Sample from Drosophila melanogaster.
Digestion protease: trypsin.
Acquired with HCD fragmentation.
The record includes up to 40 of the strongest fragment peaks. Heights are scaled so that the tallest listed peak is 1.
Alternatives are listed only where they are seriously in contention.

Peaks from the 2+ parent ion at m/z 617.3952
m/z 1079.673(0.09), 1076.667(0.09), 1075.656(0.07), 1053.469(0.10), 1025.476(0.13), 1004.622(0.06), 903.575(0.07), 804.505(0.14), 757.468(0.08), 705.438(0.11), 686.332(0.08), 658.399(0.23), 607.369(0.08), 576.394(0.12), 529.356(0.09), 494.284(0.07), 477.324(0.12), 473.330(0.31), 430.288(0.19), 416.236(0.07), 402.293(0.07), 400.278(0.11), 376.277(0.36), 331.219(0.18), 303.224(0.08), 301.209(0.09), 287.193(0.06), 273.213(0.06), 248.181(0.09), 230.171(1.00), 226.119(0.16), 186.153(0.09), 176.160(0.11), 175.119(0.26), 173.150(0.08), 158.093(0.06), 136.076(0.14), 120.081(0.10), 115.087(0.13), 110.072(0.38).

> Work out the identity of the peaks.
* 230.171 = whole tag
* 303.224 = a1+
* 331.219 = b1+
* 376.277 = y1+
* 402.293 = a2+
* 430.288 = b2+
* 477.324 = y2+
* 529.356 = b3+
* 576.394 = y3+
* 658.399 = b4+
* 705.438 = y4+
* 757.468 = b5+
* 804.505 = y5+
* 903.575 = y6+

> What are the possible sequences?
1. (+229.16)-TVVEVTK(+229.16), very strong

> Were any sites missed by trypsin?
None present.

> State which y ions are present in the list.
y1, y2, y3, y4, y5 and y6.